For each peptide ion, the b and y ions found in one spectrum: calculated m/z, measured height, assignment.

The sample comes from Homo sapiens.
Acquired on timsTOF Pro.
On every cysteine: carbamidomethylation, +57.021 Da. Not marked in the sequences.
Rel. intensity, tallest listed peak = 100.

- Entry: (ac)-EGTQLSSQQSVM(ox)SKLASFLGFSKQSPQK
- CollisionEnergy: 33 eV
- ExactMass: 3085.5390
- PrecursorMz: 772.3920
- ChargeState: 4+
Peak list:
950.503 100 = y17++; 459.256 70 = y4; 1043.554 58 = y19++; 401.725 52 = y7++; 330.130 49 = b3; 867.422 48 = b16++; 1006.532 46 = y9; 1001.453 35 = b9; 802.442 28 = y7; 458.188 23 = b4
1000.038 15 = y18++; 1088.485 12 = b10; 1266.684 5 = y11
//

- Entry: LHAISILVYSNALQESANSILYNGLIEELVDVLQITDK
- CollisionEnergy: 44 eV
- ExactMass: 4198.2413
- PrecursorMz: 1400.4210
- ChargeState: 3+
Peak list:
1399.758 100 = b26++; 1401.747 89 = y12; 717.414 77 = y6; 1010.603 73 = b9; 604.330 70 = y5; 1343.216 57 = b25++; 476.271 51 = y4; 748.472 43 = b7; 1459.274 41 = y26++
//

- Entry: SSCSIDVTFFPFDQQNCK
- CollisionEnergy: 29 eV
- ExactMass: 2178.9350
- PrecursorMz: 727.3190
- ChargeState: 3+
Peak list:
650.245 100 = b6; 716.322 70 = y11++; 592.264 64 = y9++; 765.856 50 = y12++; 749.313 40 = b7; 518.729 38 = y8++; 997.430 26 = b9
//

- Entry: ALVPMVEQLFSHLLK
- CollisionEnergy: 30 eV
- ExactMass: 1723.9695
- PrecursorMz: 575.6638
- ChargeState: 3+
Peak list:
770.931 100 = y13++; 557.816 64 = y9++; 1114.625 61 = y9; 744.440 59 = y6; 510.340 58 = y4; 597.372 53 = y5; 373.281 51 = y3; 1213.694 46 = y10; 721.397 43 = y12++; 985.583 23 = y8
857.524 7 = y7
//

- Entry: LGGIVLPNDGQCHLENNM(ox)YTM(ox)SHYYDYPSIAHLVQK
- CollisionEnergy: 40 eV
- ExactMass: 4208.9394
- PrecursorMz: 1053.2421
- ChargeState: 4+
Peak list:
440.287 100 = b5; 341.218 88 = b4; 553.371 68 = b6; 650.424 43 = b7; 1361.663 35 = b13; 1470.641 6 = b25++
//

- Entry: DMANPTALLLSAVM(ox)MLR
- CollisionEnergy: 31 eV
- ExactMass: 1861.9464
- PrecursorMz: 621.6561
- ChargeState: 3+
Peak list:
566.279 100 = y4; 665.347 78 = y5; 736.384 53 = y6; 1049.585 51 = y9; 247.075 43 = b2; 927.460 41 = b9; 432.155 37 = b4; 814.376 36 = b8; 823.416 22 = y7
//

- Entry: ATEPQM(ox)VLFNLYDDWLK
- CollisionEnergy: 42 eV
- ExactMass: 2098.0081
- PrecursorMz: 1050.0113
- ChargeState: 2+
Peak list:
1213.589 100 = y9; 527.246 85 = b5; 302.135 79 = b3; 676.330 79 = y5; 952.477 73 = y7; 674.281 58 = b6; 773.350 44 = b7; 1066.520 39 = y8; 1326.673 25 = y10; 886.434 20 = b8
//

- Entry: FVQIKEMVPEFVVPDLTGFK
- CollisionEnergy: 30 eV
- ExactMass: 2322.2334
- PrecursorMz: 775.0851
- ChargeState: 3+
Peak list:
876.465 100 = b7; 1447.765 85 = b12; 876.483 81 = y8; 975.533 78 = b8; 438.745 77 = y8++; 674.852 72 = b11++; 724.386 57 = b12++; 674.861 49 = y12++; 975.551 22 = y9
//